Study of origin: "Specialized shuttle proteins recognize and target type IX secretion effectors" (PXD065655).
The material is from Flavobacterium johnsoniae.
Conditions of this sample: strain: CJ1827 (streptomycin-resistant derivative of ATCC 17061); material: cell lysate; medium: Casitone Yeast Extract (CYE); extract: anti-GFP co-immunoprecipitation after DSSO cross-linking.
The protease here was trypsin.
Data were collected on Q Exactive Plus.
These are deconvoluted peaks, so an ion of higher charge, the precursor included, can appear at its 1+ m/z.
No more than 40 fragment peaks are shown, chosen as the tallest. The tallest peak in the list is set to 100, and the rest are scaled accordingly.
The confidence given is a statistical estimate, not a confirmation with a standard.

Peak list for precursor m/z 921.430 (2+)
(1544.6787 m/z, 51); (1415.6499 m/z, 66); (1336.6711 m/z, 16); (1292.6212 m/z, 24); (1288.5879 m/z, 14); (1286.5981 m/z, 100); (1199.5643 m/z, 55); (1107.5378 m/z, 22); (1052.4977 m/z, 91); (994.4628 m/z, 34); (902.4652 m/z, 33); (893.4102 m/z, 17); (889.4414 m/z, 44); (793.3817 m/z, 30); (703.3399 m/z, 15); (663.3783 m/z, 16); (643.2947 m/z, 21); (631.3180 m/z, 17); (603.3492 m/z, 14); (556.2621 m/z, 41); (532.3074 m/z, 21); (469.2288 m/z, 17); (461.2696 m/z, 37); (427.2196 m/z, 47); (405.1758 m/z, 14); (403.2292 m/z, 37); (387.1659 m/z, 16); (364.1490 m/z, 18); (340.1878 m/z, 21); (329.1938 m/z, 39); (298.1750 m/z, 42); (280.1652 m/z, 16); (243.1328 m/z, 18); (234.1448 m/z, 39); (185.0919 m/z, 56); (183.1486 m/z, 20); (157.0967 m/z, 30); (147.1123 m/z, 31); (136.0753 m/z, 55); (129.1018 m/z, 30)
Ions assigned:
147.11,y1 +K
234.14,y2 +S
461.27,y4 +NL
532.31,y5 +A
603.35,y6 +A
889.44,y8 +D[+57.0215]N
1052.50,y9 +Y
1199.56,y10 +F
1286.60,y11 +S
1415.65,y12 +E
1544.68,y13 +E
185.09,b2 +SP
298.18,b3 +I
427.22,b4 +E
556.26,b5 +E
643.29,b6 +S
129.10,y1-H2O
280.17,b3-H2O
157.10,a2
243.13,internal-IE
340.19,internal-PIE
364.15,internal-ESF
469.23,internal-PIEE
136.08,imm Y
Possible sequences: {"SPIEESFYD[+57.0215]NAANLSK": "moderate, 75%"}
Neutral mass: 1840.845 Da